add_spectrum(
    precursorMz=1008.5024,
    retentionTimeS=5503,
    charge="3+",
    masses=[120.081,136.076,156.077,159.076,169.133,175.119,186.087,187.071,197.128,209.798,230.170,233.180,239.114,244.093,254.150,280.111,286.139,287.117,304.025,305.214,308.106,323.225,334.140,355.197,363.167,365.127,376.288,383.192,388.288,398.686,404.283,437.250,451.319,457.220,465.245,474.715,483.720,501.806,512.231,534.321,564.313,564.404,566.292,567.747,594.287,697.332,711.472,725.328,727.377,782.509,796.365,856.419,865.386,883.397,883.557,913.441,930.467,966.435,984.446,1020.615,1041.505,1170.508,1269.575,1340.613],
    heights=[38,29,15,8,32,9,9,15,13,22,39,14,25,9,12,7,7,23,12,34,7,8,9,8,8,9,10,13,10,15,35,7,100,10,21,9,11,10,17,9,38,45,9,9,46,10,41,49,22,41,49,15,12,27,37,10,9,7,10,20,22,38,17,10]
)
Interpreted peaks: y1 +K[TMTpro] 451.319, y2 +L 564.404, y3 +F 711.472, y4 +A 782.509, y5 +T 883.557, y6 +H 1020.615, b1 +[TMTpro]-C[Carbamidomethyl] 465.245, b2 +E 594.287, b3 +M 725.328, b4 +A 796.365, b5 +S 883.397, b6 +T 984.446, b8 +GE 1170.508, b9 +V 1269.575, b10 +A 1340.613, y6-18(2+) 501.806, b5-18 865.386, b6-18 966.435, a1 437.250, a2 566.292, a3 697.332, internal AS 159.076, internal GE 187.071, internal HT 239.114, internal GEG 244.093, internal C[Carbamidomethyl]F-28 280.111, internal GEV 286.139, internal C[Carbamidomethyl]F 308.106, internal FGE 334.140, internal C[Carbamidomethyl]FG 365.127, internal HTAF 457.220, Imm-F 120.081, intact tag 305.214
Peptide call: [TMTpro]-C[Carbamidomethyl]EMASTGEVAC[Carbamidomethyl]FGEGIHTAFLK[TMTpro]
Match confidence: 99%
Competing matches: none found
Modified residues: a TMTpro tag on the N-terminus, carbamidomethylation on C1, carbamidomethylation on C11 and a TMTpro tag on K22 | Chemical formula: C119[13C]14H209N29[15N]4O40S3 | Calculated mass: 3022.4848 Da | Matched intensity: 61% | Source protein: Carbamoyl-phosphate synthase [ammonia], mitochondrial (Cps1, P07756) | Protein's organism: Rattus norvegicus | Measured neutral mass: 3022.485 Da | Order not fixed by the main ion series: G7-E8, C11-I16

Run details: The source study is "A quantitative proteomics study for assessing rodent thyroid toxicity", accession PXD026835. The sample was obtained from Rattus norvegicus. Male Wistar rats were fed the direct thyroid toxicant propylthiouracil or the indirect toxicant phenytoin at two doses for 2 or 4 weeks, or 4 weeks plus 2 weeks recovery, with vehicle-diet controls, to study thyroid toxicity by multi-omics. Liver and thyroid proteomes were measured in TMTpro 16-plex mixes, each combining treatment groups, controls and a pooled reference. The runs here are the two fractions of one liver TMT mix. Sample conditions: strain: Wistar (RjHan:WI), male; material: liver; fraction: 2. For digestion, trypsin was used. Measured on Q Exactive HF (HCD).